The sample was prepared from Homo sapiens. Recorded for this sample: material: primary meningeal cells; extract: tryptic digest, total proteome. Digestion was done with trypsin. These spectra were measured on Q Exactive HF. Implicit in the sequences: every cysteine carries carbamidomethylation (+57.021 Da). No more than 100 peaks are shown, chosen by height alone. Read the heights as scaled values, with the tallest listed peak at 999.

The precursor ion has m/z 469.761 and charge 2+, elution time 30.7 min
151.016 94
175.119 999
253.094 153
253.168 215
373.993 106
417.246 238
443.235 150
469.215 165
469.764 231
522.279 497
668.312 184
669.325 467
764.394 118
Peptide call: LRHDLER [probable] or LRHDIER [outside chance]
Modifications: none
Theoretical neutral mass: 937.5094 Da
Matched intensity: 64%
What each peak is, assuming the first:
ion	m/z
y1	175.119
internal HD	253.094
b2-17	253.168
y3	417.246
precursor^2+	469.764
b4	522.279